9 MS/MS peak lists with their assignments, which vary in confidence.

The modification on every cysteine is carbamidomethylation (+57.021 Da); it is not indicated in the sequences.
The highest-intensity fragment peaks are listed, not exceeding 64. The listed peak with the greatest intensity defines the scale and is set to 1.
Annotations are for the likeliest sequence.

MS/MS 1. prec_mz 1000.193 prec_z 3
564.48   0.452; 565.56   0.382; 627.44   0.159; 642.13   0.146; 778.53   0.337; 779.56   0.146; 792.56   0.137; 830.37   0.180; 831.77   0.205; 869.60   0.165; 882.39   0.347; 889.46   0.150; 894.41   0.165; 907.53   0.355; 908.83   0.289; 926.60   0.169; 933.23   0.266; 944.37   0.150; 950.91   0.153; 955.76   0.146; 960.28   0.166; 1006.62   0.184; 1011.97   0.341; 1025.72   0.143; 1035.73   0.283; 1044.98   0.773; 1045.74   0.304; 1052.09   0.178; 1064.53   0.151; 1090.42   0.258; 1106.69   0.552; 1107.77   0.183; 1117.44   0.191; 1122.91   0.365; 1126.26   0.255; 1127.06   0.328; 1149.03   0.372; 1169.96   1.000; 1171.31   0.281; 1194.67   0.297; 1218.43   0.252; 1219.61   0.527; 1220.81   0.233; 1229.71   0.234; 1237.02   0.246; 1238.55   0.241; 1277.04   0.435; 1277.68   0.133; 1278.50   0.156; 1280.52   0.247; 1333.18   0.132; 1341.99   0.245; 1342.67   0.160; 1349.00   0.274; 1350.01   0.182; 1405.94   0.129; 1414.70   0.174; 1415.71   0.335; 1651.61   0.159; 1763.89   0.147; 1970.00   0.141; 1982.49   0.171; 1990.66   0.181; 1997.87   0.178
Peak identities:
mz,ion
564.48,y4
778.53,y6
907.53,y7
1035.73,y8
1106.69,y9
1219.61,y10
1349.00,y11
882.39,y15 2+
1044.98,y18 2+
1126.26,y19 2+
1169.96,y20 2+
1277.04,y22 2+
1414.70,y24 2+
1218.43,b21 2+
889.46,y7-H2O
1405.94,y24-H2O 2+
894.41,b7-NH3
1006.62,b8-H2O
779.56,y6 13C
1107.77,y9 13C
1350.01,y11 13C
Peptide call: (+42.01)-KFETLSYLPDLSDVELAKEVDYLLR (confidence 0.85)
Monoisotopic mass: 2997.5587 Da

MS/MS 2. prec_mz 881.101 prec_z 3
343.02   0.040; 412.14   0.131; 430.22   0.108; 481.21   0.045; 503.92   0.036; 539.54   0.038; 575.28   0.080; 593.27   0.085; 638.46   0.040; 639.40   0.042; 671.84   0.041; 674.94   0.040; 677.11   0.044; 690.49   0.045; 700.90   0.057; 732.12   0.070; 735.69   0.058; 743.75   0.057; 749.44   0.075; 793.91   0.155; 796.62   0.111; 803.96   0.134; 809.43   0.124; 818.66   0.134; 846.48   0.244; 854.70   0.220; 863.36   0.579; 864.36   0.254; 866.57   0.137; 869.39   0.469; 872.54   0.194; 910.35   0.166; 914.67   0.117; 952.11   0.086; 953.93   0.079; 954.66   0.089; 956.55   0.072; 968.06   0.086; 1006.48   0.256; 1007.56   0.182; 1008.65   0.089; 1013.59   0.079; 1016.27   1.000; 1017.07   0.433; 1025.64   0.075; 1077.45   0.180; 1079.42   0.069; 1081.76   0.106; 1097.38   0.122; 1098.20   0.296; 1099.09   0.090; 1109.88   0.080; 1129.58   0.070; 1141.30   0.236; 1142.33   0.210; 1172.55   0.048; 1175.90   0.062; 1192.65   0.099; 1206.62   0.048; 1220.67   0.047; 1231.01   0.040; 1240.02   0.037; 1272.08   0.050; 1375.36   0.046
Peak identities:
mz,ion
481.21,y4
1006.48,y9
503.92,y9 2+
1077.45,y10
803.96,y14 2+
910.35,y16 2+
1016.27,y18 2+
1097.38,y19 2+
1141.30,y20 2+
818.66,b15 2+
430.22,b5-H2O
593.27,b6-H2O
809.43,b15-H2O 2+
914.67,b17-H2O 2+
1007.56,y9 13C
Peptide call: (+27.99)-SSGTSYPDVLKCLKAPILSDSSCK (confidence 0.15); alternatively S(+27.99)SGTSYPDVLKCLKAPILSDSSCK (confidence 0.10); alternatively SS(+27.99)GTSYPDVLKCLKAPILSDSSCK (confidence 0.10); alternatively SSGT(+27.99)SYPDVLKCLKAPILSDSSCK (confidence 0.05)
The site of the modification is ambiguous.

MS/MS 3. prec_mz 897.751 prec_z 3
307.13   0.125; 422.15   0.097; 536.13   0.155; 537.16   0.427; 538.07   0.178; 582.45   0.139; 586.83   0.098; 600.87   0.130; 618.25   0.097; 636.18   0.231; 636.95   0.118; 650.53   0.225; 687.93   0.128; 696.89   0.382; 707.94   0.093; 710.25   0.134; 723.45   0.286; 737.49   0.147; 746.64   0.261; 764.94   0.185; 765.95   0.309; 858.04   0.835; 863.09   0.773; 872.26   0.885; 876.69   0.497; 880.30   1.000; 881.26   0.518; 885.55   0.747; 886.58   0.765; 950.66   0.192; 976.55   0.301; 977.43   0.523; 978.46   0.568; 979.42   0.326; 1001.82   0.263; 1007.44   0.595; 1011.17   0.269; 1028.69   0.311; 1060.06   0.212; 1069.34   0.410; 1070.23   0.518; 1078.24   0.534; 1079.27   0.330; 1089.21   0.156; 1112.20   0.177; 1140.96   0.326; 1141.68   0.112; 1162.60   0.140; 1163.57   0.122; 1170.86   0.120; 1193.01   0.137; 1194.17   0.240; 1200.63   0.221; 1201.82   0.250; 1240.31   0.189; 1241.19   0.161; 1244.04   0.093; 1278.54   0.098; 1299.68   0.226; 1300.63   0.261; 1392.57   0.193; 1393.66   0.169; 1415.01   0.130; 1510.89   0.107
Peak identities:
mz,ion
307.13,y2
422.15,y3
537.16,y4
636.18,y5
723.45,y6
978.46,y9
582.45,y11 2+
1278.54,y12
1392.57,y13
696.89,y13 2+
746.64,y14 2+
876.69,y16 2+
1240.31,y23 2+
1200.63,b11
600.87,b11 2+
1299.68,b12
650.53,b12 2+
764.94,b14 2+
1028.69,b20 2+
1078.24,b21 2+
1193.01,b23 2+
618.25,y5-H2O
687.93,y13-H2O 2+
737.49,y14-H2O 2+
538.07,y4 13C
979.42,y9 13C
1393.66,y13 13C
Peptide call: IVGVEHFTGPYVNDGQGPTSVN(+0.98)DCK (confidence 0.50); alternatively IVGVEHFTGPYVNDGQ(+0.98)GPTSVNDCK (confidence 0.40)
The site of the modification is ambiguous.

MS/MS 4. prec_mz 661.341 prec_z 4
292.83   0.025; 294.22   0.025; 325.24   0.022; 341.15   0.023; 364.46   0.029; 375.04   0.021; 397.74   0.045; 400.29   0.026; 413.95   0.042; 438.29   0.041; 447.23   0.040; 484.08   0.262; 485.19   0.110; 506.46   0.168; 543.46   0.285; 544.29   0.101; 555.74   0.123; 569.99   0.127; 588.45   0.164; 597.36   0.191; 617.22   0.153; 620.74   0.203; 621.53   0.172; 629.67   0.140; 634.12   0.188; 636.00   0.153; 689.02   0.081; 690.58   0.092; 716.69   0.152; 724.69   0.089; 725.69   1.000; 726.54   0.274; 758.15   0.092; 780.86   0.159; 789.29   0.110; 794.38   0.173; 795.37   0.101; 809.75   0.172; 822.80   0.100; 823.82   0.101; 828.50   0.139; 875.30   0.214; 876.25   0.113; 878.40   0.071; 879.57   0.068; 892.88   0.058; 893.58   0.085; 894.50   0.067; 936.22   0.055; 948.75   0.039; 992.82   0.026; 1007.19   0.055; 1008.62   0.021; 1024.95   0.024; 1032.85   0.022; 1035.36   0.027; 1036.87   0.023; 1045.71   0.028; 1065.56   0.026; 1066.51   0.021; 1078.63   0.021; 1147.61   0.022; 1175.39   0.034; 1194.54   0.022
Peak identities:
mz,ion
375.04,y3
400.29,y7 2+
506.46,y9 2+
555.74,y10 2+
620.74,y11 2+
725.69,y13 2+
789.29,y14 2+
617.22,y17 3+
794.38,b6
397.74,b6 2+
893.58,b7
447.23,b7 2+
1008.62,b8
1065.56,b9
597.36,b10 2+
484.08,y13 3+ or b4-H2O
809.75,y21 3+ or y15-NH3 2+
875.30,b7-H2O or y16 2+
795.37,b6 13C
1066.51,b9 13C
Peptide call: DTERYEVN(+0.98)GQPLEVVLAKPQAER (confidence 0.90)
Monoisotopic mass: 2641.3348 Da

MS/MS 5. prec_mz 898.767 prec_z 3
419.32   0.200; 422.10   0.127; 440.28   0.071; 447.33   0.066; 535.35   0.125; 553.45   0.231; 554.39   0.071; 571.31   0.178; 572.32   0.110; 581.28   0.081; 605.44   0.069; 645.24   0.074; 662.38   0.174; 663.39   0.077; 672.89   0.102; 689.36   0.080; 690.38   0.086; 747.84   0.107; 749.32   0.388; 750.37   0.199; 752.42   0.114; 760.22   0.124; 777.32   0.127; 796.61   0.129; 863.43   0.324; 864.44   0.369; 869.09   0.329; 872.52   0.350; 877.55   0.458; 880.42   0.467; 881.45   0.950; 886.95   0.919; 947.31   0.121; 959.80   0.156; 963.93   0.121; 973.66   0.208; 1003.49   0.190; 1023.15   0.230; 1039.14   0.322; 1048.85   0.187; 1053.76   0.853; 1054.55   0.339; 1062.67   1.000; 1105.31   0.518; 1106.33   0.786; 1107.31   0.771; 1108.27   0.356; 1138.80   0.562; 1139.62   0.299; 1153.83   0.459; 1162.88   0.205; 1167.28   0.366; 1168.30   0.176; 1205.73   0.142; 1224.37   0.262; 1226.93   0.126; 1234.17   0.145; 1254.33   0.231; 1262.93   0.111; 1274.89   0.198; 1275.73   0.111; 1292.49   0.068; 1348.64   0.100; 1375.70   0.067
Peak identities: none made
Peptide call: unknown

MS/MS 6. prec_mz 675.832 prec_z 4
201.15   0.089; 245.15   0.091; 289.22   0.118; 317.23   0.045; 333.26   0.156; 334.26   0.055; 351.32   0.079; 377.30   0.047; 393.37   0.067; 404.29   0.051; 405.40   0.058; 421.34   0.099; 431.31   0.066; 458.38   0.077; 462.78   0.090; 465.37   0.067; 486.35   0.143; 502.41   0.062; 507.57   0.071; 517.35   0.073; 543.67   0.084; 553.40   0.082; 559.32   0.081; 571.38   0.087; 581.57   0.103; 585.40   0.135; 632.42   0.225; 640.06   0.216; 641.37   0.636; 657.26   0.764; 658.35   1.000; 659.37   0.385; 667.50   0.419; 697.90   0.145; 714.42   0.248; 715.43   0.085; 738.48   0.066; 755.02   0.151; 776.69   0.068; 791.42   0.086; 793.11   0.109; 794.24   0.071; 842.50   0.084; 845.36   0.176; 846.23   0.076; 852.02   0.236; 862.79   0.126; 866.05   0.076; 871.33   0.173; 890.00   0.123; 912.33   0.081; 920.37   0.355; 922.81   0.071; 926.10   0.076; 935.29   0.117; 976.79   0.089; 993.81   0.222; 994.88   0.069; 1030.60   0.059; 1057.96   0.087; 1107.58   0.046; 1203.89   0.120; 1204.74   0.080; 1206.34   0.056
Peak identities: none made
Peptide call: unidentified

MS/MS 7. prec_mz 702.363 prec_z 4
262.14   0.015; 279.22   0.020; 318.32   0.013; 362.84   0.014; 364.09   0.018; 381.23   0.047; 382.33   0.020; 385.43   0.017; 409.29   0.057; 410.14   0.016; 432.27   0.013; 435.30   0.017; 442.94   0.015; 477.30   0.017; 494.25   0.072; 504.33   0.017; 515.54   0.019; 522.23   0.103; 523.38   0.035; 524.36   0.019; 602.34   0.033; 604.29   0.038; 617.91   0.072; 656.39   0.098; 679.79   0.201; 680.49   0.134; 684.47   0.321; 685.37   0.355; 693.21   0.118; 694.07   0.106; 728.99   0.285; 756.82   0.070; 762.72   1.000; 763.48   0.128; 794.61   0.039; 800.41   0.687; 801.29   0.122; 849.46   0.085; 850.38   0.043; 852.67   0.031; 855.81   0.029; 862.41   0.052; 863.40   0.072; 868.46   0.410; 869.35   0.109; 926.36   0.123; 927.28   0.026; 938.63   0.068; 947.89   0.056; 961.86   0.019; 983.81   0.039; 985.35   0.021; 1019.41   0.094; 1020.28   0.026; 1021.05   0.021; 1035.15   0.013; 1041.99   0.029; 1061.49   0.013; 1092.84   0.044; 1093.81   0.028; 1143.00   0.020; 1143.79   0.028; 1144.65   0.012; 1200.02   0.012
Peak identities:
mz,ion
926.36,y17 2+
617.91,y17 3+
983.81,y18 2+
656.39,y18 3+
679.79,y19 3+
1092.84,y20 2+
728.99,y20 3+
762.72,y21 3+
800.41,y22 3+
849.46,y23 3+
409.29,b4
522.23,b5
381.23,a4
494.25,a5
868.46,y24 3+ or b24 3+
1019.41,y19 2+ or b19 2+
410.14,b4 13C
523.38,b5 13C
Peptide call: GFGFITFADPSVVDKVIEDTHVIN(+0.98)GK (confidence 0.75)

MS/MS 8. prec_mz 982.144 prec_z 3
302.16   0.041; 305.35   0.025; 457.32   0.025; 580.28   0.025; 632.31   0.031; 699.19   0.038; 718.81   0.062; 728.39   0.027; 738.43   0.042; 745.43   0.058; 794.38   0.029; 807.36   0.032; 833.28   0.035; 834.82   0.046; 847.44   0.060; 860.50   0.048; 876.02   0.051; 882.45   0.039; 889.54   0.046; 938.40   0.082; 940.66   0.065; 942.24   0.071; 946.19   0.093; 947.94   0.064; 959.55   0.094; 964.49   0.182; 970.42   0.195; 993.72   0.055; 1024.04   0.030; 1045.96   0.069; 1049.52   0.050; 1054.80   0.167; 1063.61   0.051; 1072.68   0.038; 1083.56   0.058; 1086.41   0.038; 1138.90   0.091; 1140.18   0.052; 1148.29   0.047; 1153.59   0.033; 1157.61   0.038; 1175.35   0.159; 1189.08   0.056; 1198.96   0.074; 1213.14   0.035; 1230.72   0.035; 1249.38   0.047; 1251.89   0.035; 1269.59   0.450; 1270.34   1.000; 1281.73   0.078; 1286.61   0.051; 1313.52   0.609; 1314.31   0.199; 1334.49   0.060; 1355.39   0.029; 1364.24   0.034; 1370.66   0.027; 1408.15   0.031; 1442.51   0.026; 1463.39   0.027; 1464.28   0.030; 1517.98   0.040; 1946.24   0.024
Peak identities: none made
Peptide call: no confident match

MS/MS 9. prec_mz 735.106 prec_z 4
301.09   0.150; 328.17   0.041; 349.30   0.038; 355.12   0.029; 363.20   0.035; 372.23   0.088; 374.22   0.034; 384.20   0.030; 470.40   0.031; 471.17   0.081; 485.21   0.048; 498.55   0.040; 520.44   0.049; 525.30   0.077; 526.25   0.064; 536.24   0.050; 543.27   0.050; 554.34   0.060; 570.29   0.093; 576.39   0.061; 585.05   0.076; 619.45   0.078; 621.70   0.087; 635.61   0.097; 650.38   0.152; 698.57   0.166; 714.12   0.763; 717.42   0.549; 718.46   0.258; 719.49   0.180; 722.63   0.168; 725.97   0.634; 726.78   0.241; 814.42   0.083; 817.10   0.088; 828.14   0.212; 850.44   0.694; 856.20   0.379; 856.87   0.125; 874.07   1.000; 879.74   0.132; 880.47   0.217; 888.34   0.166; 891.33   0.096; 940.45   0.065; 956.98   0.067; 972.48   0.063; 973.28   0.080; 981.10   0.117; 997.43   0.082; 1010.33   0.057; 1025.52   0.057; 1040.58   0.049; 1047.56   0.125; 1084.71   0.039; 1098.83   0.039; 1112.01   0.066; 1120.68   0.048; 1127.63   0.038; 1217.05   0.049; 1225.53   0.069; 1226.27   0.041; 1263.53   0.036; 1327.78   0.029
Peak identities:
mz,ion
301.09,y3
372.23,y4
471.17,y5
698.57,y7
1040.58,y10
1120.68,b20 2+
856.20,b23 3+
355.12,y4-NH3
880.47,b7-H2O
940.45,b17-H2O 2+
997.43,b18-H2O 2+
570.29,b9 2+ or y11 2+
Peptide call: (+26.02)-NHKEEM(+15.99)SQLTGQNSGDVNVEINVAPGK (confidence 0.30)

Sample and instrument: The sample derives from Arabidopsis thaliana. Proteolysis: trypsin. Which instrument? LTQ Orbitrap Velos. Fragment tolerance: 0.5 m/z.